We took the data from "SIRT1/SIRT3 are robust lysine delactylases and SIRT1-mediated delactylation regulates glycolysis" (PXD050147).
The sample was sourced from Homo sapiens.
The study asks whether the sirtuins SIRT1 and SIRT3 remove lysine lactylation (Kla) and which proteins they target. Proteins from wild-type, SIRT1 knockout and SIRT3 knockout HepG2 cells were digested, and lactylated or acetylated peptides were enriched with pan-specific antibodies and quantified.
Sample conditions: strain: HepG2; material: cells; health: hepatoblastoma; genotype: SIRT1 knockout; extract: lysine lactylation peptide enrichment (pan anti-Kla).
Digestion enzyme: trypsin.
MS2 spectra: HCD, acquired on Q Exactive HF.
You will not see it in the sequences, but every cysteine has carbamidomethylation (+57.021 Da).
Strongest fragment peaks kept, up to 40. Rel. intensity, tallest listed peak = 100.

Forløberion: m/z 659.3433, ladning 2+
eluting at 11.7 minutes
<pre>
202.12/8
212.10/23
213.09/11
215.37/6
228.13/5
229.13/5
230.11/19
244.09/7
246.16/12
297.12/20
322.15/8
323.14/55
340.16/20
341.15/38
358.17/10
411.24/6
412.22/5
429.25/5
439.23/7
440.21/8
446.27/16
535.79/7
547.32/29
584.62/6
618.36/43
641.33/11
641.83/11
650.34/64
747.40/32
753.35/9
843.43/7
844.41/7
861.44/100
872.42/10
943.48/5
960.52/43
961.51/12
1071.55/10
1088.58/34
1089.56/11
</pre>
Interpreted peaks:
mz,ion
246.16,y2
446.27,y3
547.32,y4
618.36,y5
747.40,y6
861.44,y7
960.52,y8
1088.58,y9
230.11,b2
358.17,b3
872.42,b8
229.13,y2-NH3
429.25,y3-NH3
843.43,y7-H2O
844.41,y7-NH3
943.48,y8-NH3
1071.55,y9-NH3
535.79,y9-H2O²⁺
212.10,b2-H2O
213.09,b2-NH3
340.16,b3-H2O
341.15,b3-NH3
439.23,b4-H2O
440.21,b4-NH3
753.35,b7-H2O
202.12,a2
650.34,prec-H2O²⁺
244.09,internal NE
Sequence: QTQVNEATK[+72.0211]AR (moderate, 75%)
Precursor neutral mass: 1316.672 Da